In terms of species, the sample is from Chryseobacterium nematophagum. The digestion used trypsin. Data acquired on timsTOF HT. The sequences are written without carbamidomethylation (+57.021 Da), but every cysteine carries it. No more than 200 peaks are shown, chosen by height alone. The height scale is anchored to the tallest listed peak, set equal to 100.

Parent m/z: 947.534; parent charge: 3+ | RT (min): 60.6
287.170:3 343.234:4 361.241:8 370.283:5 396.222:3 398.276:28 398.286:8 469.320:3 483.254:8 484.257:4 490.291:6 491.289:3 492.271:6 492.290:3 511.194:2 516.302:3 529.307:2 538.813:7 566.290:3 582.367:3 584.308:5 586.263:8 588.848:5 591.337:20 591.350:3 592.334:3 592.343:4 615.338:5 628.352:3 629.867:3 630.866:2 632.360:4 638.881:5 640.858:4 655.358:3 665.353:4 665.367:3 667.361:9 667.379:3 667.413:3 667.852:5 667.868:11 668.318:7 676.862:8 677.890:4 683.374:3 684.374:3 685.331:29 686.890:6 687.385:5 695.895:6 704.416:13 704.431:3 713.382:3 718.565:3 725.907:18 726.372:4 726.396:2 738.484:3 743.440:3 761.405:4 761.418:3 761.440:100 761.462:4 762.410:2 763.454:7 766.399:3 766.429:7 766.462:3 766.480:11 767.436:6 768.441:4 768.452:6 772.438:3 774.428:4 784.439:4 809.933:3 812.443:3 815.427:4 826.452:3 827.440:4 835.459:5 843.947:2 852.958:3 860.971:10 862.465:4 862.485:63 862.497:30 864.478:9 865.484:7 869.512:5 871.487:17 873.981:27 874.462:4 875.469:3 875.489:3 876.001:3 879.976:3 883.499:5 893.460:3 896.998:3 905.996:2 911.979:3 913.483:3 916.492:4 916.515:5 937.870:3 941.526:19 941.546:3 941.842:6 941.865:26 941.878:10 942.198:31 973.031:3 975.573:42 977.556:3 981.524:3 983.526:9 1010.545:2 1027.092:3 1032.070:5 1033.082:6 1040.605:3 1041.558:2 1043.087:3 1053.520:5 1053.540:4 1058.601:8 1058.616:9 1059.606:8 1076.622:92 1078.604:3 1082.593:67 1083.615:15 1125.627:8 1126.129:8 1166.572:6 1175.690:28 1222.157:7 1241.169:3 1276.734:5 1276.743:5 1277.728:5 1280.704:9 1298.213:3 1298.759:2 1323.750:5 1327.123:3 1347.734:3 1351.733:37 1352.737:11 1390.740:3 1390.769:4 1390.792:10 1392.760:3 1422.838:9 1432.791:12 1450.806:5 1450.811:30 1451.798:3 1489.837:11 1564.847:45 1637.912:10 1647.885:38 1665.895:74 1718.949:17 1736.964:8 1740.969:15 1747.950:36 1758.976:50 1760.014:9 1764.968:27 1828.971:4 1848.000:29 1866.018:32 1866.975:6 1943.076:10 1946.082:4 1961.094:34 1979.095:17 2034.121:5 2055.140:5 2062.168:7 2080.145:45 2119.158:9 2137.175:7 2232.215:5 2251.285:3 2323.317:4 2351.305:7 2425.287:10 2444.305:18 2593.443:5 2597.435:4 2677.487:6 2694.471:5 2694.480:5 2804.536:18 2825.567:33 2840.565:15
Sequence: KVGIPSWTNVPTAVNTVTLTGLTELTK
ID confidence: 99%
PTMs: none
Molecular formula: C128H214N32O40
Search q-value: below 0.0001
Species: Chryseobacterium nematophagum
Neutral mass: 2839.580 Da
Order taken from the database: K1-I4, P5-S6, T8-N9, P11-T12
Annotation:
* 287.17 = y5-H2O 2+
* 343.23 = y3-H2O
* 361.24 = y3
* 370.28 = a4
* 398.28 = b4
* 483.25 = internal PTAVN
* 484.26 = internal IPSW
* 490.29 = y4
* 492.27 = b9 2+
* 538.81 = y10 2+
* 582.37 = b6
* 584.31 = internal PTAVNT
* 586.26 = internal PSWTN
* 591.34 = y5
* 592.34 = y5 isotope
* 629.87 = y12-H2O 2+
* 638.88 = y12 2+
* 640.86 = b12 2+
* 667.36 = b13-H2O 2+
* 667.85 = b13-NH3 2+
* 685.33 = internal PSWTNV
* 686.89 = y13-H2O 2+
* 695.90 = y13 2+
* 704.42 = y6
* 725.91 = b14 2+
* 743.44 = y7-H2O
* 761.44 = y7
* 768.45 = b7
* 772.44 = y15-NH3 2+
* 774.43 = b15-NH3 2+
* 862.49 = y8
* 871.49 = y17-NH3 2+
* 873.98 = b17-H2O 2+
* 874.46 = b17-NH3 2+
* 941.53 = precursor-H2O 3+
* 941.84 = precursor-NH3 3+
* 941.87 = precursor-H2O 3+ isotope
* 942.20 = precursor-H2O 3+ 2nd isotope
* 975.57 = y9
* 977.56 = y19-H2O 2+
* 981.52 = b19-NH3 2+
* 983.53 = b9
* 1032.07 = b20-NH3 2+
* 1058.62 = y10-H2O
* 1076.62 = y10
* 1082.59 = b10
* 1125.63 = b22 2+
* 1126.13 = b22 2+ isotope
* 1175.69 = y11
* 1222.16 = y23 2+
* 1276.73 = y12
* 1277.73 = y12 isotope
* 1280.70 = b12
* 1298.21 = y25-H2O 2+
* 1323.75 = a13
* 1347.73 = b26 2+
* 1351.73 = b13
* 1352.74 = b13 isotope
* 1390.79 = y13
* 1432.79 = b14-H2O
* 1450.81 = b14
* 1451.80 = b14 isotope
* 1489.84 = y14
* 1564.85 = b15
* 1637.91 = a16
* 1647.89 = b16-H2O
* 1665.90 = b16
* 1736.96 = a17
* 1740.97 = y17-H2O
* 1747.95 = b17-NH3
* 1758.98 = y17
* 1764.97 = b17
* 1848.00 = b18-H2O
* 1866.02 = b18
* 1961.09 = b19-H2O
* 1979.10 = b19
* 2055.14 = y20-H2O
* 2080.15 = b20
* 2119.16 = b21-H2O
* 2137.18 = b21
* 2232.22 = b22-H2O
* 2323.32 = a23
* 2351.31 = b23
* 2425.29 = y23-H2O
* 2593.44 = b25
* 2677.49 = b26-NH3
* 2694.47 = b26
* 2840.57 = precursor